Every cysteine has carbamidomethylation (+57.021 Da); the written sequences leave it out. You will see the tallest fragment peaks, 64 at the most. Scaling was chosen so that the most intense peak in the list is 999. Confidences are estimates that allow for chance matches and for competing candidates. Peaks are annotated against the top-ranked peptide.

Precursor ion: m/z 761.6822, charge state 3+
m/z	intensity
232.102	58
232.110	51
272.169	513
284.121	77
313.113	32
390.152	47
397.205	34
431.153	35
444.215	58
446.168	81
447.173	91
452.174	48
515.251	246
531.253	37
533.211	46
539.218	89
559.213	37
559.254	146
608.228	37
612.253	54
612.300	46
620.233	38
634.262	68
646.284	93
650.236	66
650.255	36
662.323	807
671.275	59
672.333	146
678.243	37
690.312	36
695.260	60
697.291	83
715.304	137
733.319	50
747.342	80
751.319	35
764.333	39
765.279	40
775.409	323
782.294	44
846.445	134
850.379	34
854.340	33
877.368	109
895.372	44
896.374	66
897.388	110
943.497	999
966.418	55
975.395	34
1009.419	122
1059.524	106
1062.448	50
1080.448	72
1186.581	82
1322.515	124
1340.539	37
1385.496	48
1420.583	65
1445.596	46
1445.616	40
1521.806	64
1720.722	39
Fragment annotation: a2 at 232.110 | y2 at 272.169 | internal-DPA at 284.121 | internal-DPAI at 397.205 | y4 at 444.215 | b4 at 446.168 | internal-SSYN at 452.174 | y5 at 515.251 | b5 at 559.254 | b6 at 646.284 | y6 at 662.323 | b7-H2O at 715.304 | b7 at 733.319 | y7 at 775.409 | y8 at 846.445 | b8 at 896.374 | y9 at 943.497 | y11 at 1186.581 | b12-H2O at 1322.515 | b12 at 1340.539
Call: CVADLSSYNSQDPAIFAGDPR
Chance of being right: 99%
Modified residues: only the fixed ones | Elemental formula: C97H147N27O35S | Matched intensity: 62% | Backbone bonds with an ion: 13 of 20 | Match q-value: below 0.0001 | Protein match: Properdin-like (LOC109067196, A0A8C2G177) | Location: 402-422 | Observed mass: 2282.025 Da | Residues whose order the peaks leave open: C1-D4, N9-S10, Q11-D12, G18-D19, P20-R21

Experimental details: The protease here was trypsin. Instrument used: timsTOF Pro.